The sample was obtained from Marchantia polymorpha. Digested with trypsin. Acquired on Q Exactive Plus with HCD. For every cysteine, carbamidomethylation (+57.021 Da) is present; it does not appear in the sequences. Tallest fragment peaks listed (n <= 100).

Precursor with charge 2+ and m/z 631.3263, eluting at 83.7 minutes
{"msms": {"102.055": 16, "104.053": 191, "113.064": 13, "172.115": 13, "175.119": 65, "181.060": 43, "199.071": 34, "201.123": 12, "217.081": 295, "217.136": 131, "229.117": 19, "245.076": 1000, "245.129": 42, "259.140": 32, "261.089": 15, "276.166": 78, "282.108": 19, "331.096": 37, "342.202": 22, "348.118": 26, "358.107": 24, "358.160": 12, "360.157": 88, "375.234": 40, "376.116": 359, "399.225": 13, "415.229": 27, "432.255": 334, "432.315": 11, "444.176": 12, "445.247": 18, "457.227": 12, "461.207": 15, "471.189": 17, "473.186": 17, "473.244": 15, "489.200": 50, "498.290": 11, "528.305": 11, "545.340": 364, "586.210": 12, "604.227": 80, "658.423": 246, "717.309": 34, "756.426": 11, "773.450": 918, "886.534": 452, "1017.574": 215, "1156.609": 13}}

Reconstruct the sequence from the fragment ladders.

Precursor neutral mass is 1260.638 Da (m/z 631.3263, charge state 2+).

The y-ion series, read from the C-terminus, with a start of 19.018 (water plus a proton):
y1 175.119: +156.101 = R
y2 276.166: +101.047 = T
y3 375.234: +99.068 = V
y4 432.255: +57.021 = G
y5 545.340: +113.085 = L/I
y6 658.423: +113.083 = L/I
y7 773.450: +115.027 = D
y8 886.534: +113.084 = L/I
y9 1017.574: +131.040 = M
The gap from the last y ion to the whole peptide (MH+) is 244.07, which corresponds to a gap that may be D + E, or M(+15.99) + P (this step gives no order)

b ions read from the N-terminal end; the starting point is a proton (1.007):
b2 245.076: +244.069 = a gap that may be D + E, or M(+15.99) + P (this step gives no order)
b3 376.116: +131.040 = M
b4 489.200: +113.084 = L/I
b5 604.227: +115.027 = D
b6 717.309: +113.082 = L/I

Together the steps give [gap 244.069]MLDLLGVTR, with each open stretch written as its mass. L is written for L/I.

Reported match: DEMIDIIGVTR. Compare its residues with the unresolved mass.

Gap 244.069 -> DE (244.070)
The whole peptide comes to 1260.638 Da, against 1260.638 measured.

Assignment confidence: very high
Peak assignments:
102.06	imm(E)
104.05	imm(M)
175.12	y1
201.12	internal VT
217.08	a2
217.14	internal MI-CO
229.12	internal ID
245.08	b2
245.13	internal MI
259.14	y2-NH3
261.09	internal EM
276.17	y2
342.20	internal IDI
348.12	a3
358.11	b3-H2O
360.16	internal MID
375.23	y3
376.12	b3
399.23	internal DIIG
415.23	y4-NH3
432.26	y4
461.21	a4
471.19	b4-H2O
473.24	internal MIDI
489.20	b4
545.34	y5
586.21	b5-H2O
604.23	b5
658.42	y6
717.31	b6
756.43	y7-NH3
773.45	y7
886.53	y8
1017.57	y9